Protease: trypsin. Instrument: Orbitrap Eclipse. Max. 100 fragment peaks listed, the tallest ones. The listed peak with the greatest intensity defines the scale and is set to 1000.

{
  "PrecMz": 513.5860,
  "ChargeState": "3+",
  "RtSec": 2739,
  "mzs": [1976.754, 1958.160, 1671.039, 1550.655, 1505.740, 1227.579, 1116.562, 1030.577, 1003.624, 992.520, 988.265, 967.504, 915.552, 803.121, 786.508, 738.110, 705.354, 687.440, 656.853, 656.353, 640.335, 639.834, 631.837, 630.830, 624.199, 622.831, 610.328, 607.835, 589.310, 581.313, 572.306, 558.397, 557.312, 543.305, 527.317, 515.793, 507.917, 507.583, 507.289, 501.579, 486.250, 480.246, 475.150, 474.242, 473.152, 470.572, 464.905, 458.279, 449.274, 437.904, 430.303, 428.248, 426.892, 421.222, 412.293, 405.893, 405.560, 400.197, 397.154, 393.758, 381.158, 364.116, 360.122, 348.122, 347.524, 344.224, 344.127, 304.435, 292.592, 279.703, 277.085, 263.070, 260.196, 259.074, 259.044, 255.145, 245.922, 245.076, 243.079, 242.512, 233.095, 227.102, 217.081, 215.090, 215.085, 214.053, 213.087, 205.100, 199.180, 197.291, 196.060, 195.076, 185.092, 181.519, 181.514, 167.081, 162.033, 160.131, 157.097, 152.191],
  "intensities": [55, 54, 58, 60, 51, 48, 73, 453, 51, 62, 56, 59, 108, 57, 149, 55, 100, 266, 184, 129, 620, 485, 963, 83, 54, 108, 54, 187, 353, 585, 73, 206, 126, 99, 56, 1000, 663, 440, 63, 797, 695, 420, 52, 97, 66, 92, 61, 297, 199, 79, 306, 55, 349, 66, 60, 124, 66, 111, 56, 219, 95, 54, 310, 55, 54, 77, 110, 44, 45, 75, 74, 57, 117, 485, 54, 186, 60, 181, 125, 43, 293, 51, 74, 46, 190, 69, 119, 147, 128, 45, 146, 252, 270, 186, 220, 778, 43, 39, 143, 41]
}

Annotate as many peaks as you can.
y2 (260.196); y4 (430.303); y5 (558.397); y5(2+) (279.703); y6 (687.440); y6(2+) (344.224); y7 (786.508); y7(2+) (393.758); y8 (915.552); y8(2+) (458.279); y9 (1030.577); y9(2+) (515.793); y10(2+) (581.313); y11(2+) (631.837); y12(2+) (705.354); y12(3+) (470.572); b2 (277.085); b5 (624.199); y4-H2O (412.293); y8-H2O(2+) (449.274); y10-H2O(2+) (572.306); y11-H2O(2+) (622.831); b2-CH4SO (213.087); b2-H2O (259.074); b3-H2O (360.122); prec-H2O(3+) (507.583); internal TM-CO (205.100); internal TM-H2O (215.085); internal DE-CO (217.081); internal TM (233.095); internal DE (245.076); internal TMD (348.122); internal EKGL (428.248); prec-H2O(3+) iso1 (507.917)

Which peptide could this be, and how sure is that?
EM[Oxidation]TMDEVEKGLIK - highly likely, 90%; else EMTM[Oxidation]DEVEKGLIK - less likely, 10%
These differ only in where the modification sits.